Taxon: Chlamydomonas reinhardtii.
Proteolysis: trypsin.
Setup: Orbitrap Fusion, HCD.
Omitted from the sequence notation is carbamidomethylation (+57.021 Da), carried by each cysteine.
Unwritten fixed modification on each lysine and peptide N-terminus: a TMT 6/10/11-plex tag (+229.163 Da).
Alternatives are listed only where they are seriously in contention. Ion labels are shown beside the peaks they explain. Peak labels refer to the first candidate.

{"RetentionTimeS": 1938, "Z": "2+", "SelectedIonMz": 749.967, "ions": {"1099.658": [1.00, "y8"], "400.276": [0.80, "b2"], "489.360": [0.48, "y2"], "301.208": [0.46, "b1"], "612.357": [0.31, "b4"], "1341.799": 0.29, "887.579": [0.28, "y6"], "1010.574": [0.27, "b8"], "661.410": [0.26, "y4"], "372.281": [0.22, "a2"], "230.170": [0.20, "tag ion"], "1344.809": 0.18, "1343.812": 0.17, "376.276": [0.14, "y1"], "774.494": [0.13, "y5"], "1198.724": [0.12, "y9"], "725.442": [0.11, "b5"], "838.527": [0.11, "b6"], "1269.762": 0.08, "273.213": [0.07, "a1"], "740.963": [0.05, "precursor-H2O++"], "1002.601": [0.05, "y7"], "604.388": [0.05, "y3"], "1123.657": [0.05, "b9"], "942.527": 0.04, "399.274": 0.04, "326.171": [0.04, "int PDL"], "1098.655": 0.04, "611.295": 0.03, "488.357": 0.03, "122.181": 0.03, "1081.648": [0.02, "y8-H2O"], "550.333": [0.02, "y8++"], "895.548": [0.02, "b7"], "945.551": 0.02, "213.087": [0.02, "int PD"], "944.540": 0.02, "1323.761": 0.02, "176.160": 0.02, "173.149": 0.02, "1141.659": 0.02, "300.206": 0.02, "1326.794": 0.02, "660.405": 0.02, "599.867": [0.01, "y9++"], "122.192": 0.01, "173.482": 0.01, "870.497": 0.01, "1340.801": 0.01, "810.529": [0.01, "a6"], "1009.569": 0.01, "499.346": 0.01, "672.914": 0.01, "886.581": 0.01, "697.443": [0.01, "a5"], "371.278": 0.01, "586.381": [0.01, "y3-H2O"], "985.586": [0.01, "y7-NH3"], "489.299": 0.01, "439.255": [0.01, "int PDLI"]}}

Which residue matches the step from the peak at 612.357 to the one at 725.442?
Gap: 113.085 | Match: leucine or isoleucine (L/I) | Residue mass: 113.084

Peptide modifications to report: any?
Nope.

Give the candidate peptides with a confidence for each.
AVPDLIGDLK
Posterior probability: 99%
Other candidates: nothing close

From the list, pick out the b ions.
b1, b2, b4, b5, b6, b7, b8 and b9.